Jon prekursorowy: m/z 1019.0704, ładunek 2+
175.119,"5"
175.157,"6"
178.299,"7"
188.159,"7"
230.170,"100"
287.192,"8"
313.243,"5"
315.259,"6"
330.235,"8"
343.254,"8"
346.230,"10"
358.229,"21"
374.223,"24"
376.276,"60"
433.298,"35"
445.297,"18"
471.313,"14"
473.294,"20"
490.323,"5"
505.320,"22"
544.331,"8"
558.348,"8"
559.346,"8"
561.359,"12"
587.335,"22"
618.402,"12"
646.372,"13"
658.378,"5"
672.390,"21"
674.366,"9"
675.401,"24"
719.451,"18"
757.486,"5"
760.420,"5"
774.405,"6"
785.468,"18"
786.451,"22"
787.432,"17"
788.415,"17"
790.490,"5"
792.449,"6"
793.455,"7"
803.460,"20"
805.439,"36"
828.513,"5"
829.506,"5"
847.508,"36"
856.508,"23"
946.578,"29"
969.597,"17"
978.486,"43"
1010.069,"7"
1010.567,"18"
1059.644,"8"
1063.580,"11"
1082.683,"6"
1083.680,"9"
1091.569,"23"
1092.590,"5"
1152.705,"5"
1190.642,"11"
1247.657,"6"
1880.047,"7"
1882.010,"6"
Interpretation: (+229.16)-GSVNSNW(+3.99)IVGATLEK(+229.16) [0.90]
Molecular formula: C84[13C]8H151N21[15N]2O28 | Calculated mass: 2036.1308 Da | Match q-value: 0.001 | Protein match: Mitochondrial import receptor subunit TOM40 homolog (Tomm40, Q9QYA2) | Residues: 316-330 | Taxon: Mus musculus
Matched peaks: y1 (376.276); y2 (505.320); y3 (618.402); y4 (719.451); y5 (790.490); y6 (847.508); y7 (946.578); b1 (287.192); b2 (374.223); b3 (473.294); b4 (587.335); b5 (674.366); b6 (788.415); b7 (978.486); b8 (1091.569); b9 (1190.642); b10 (1247.657); y6-H2O (829.506); a2 (346.230); a3 (445.297); a5 (646.372); a6 (760.420); a8 (1063.580); prec-H2O++ (1010.069); prec-NH3++ (1010.567); intact tag (230.170)

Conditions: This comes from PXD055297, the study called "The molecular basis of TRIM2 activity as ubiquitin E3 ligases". Species listed for the study: Homo sapiens and Mus musculus. Conditions of this sample: method: TMT isobaric labelling, high pH reversed-phase fractionation, nanoLC-MS/MS DDA; fraction: fraction 3. The proteins underwent trypsin digestion. Ion dissociation was performed by HCD.